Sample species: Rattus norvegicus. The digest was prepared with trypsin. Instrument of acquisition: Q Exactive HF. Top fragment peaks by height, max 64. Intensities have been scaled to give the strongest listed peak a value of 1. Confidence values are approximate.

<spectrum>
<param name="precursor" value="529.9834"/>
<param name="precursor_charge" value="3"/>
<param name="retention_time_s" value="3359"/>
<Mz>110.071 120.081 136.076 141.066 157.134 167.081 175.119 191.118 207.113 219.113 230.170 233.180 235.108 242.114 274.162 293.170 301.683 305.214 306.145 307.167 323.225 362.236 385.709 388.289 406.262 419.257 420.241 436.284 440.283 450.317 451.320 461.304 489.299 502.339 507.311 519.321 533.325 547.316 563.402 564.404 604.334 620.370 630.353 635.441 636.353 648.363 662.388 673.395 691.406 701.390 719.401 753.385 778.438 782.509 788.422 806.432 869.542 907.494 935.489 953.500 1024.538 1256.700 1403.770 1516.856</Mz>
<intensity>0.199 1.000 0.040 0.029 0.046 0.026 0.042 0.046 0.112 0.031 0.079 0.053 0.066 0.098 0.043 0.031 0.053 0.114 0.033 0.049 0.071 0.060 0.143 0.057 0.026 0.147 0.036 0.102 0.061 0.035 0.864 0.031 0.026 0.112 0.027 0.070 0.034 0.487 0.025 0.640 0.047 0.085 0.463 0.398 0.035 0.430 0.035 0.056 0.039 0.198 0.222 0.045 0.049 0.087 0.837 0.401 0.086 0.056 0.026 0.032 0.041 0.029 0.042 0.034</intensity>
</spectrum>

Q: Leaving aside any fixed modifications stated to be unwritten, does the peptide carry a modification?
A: Yes. Mods: a TMTpro tag on the N-terminus and a TMTpro tag on K10.

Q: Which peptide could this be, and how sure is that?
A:
- (tmtpro)-GGQTASFALK(tmtpro): 99%

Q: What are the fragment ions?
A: 120.08 (Imm-F) | 191.12 (internal FA-CO) | 207.11 (internal SF-CO) | 219.11 (internal FA) | 235.11 (internal SF) | 305.21 (whole tag) | 306.15 (internal ASF) | 362.24 (b1) | 419.26 (b2) | 451.32 (y1) | 519.32 (a3) | 547.32 (b3) | 564.40 (y2) | 620.37 (a4) | 630.35 (b4-H2O) | 635.44 (y3) | 648.36 (b4) | 691.41 (a5) | 701.39 (b5-H2O) | 719.40 (b5) | 778.44 (a6) | 782.51 (y4) | 788.42 (b6-H2O) | 806.43 (b6) | 869.54 (y5) | 935.49 (b7-H2O) | 953.50 (b7) | 1024.54 (b8)